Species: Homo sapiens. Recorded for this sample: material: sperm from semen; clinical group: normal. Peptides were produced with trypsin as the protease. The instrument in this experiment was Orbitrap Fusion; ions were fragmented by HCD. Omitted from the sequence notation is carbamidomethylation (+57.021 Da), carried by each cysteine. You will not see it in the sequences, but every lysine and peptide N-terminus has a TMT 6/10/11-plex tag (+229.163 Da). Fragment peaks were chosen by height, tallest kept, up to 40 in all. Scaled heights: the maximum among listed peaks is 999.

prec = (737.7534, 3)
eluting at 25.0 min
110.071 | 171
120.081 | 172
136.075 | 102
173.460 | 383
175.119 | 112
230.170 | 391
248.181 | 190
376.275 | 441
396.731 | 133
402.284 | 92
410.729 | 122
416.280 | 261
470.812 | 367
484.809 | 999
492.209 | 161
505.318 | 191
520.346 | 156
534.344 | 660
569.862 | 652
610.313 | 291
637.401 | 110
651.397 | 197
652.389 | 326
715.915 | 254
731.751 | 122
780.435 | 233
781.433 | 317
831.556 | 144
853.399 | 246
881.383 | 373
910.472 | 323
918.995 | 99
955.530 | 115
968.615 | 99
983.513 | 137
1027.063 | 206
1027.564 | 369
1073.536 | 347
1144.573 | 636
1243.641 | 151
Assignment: KLMHVAYEEFEK 99%
Chemical formula: C94[13C]12H166N19[15N]3O26S
Calculated monoisotopic mass: 2210.2378 Da
Backbone bonds with an ion: 9 of 11
Protein match: Cytoplasmic dynein 1 heavy chain 1 (DYNC1H1, Q14204)
Neutral mass: 2210.238 Da
Order not shown by the fragments: K1-M3
Peak identities: 484.809: b4^2+, 534.344: b5^2+, 569.862: b6^2+, 1144.573: y7, 376.275: y1, 230.170: whole tag, 1073.536: y6, 652.389: y3, 910.472: y5, 781.433: y4, 416.280: b3^2+, 715.915: b8^2+, 780.435: b9^2+, 651.397: b7^2+, 505.318: y2, 120.081: immonium F, 110.071: immonium H, 1243.641: y8, 831.556: b3, 731.751: p-H2O^3+, 136.075: immonium Y, 968.615: b4